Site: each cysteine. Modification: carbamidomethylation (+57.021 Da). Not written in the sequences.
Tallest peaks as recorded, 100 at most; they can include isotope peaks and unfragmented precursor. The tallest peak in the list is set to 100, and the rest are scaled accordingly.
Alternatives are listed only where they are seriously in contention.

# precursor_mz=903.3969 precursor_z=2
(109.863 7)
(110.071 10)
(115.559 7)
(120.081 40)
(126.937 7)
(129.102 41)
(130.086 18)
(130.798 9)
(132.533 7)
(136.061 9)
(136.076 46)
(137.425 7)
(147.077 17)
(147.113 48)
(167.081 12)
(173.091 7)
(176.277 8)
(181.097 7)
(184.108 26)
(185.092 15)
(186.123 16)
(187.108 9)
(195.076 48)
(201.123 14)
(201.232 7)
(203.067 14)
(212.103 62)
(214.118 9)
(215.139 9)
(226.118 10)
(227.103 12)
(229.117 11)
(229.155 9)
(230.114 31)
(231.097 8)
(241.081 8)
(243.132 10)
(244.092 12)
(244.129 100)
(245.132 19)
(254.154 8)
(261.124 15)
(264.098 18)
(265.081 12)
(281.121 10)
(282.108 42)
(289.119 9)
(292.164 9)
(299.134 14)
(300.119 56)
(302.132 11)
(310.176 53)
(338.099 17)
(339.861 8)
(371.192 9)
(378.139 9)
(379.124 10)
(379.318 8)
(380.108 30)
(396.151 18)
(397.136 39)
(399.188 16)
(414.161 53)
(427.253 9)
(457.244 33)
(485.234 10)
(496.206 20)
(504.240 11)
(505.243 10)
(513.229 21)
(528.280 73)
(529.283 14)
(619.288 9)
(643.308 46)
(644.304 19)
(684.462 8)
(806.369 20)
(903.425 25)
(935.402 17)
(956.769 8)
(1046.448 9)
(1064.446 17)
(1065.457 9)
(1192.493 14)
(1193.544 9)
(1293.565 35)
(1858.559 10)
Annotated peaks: 147.113 (y1 +K), 310.176 (y2 +Y), 457.244 (y3 +F), 528.280 (y4 +A), 643.308 (y5 +N(+0.98)), 806.369 (y6 +Y), 212.103 (b2 +NP), 299.134 (b3 +S), 129.102 (y1-18), 130.086 (y1-17), 292.164 (y2-18), 195.076 (b2-17), 281.121 (b3-18), 282.108 (b3-17), 184.108 (a2), 120.081 (imm. F), 136.076 (imm. Y), 529.283 (y4 iso1)
Suggested sequence: NPSEVTQDEYN(+0.98)AFYK
Estimated probability: 0.99
Not ruled out: nothing close
Modifications: deamidation on N11; Formula: C80H112N18O30; Calculated monoisotopic mass: 1804.7792 Da; Error: +0.0 ppm; Intensity explained: 38%; Backbone bonds with an ion: 8 of 14; Residues the ladder does not order: N1-P2, E4-E9

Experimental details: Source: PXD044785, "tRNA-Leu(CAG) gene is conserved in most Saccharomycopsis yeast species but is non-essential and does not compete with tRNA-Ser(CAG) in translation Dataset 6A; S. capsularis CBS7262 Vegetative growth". The sample material stems from Saccharomycopsis capsularis. The sample: strain: CBS7262; material: cells; time: vegetative growth, 3 days; medium: YPD agar. The enzyme used for digestion was trypsin. The peptide ions were fragmented by HCD; the mass spectrometer was Q Exactive.